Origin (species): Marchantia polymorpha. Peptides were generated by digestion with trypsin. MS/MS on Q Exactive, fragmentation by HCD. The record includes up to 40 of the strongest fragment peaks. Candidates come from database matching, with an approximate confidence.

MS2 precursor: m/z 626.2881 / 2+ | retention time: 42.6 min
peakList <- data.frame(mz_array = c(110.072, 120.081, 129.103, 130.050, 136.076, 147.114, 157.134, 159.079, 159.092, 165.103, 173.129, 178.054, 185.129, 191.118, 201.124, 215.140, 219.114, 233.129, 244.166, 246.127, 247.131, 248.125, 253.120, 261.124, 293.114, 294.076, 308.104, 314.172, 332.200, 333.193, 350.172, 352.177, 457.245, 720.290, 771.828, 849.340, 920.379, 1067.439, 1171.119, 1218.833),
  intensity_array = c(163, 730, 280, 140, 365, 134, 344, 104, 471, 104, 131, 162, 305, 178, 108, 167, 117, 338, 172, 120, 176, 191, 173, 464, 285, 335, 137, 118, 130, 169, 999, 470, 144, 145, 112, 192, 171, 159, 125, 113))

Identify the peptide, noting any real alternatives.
{"ALFAEGDC(+57.02)GSPK": "secure"}

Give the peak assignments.
immonium F at 120.081 | y1-H2O at 129.103 | y1 at 147.114 | a2 at 157.134 | b2 at 185.129 | y2 at 244.166 | y3-NH3 at 314.172 | b3 at 332.200 | y7 at 720.290 | y8 at 849.340 | y9 at 920.379 | y10 at 1067.439

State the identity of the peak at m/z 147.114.
The identity of the m/z 147.114 peak is y1: the last residue (K), charge 1+.